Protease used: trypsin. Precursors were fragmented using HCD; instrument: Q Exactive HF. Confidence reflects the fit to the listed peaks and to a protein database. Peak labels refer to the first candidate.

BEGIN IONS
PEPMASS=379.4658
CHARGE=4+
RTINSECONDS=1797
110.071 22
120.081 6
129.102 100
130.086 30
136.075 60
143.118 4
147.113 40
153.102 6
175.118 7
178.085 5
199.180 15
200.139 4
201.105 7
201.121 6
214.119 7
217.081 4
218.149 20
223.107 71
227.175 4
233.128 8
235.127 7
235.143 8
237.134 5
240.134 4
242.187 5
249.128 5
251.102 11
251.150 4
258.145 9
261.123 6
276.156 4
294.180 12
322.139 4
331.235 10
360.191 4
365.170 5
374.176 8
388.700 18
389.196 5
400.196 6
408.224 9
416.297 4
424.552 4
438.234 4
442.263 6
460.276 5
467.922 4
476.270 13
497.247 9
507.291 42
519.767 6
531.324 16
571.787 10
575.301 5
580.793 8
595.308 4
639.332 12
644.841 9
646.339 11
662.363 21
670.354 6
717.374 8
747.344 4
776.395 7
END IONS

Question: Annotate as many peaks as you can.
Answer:
y_1 147.11
y_2 218.15
y_3 331.24
y_4 460.28
y_5 575.30
y_6 646.34
y_7 717.37
y_11++ 580.79
y_12++ 644.84
y_13+++ 467.92
b_2 227.18
y_1-H2O 129.10
y_1-NH3 130.09
y_2-H2O 200.14
y_2-NH3 201.12
y_4-H2O 442.26
y_11-H2O++ 571.79
a_2 199.18

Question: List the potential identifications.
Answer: IIKEADKAADELAK
Certainty: 99%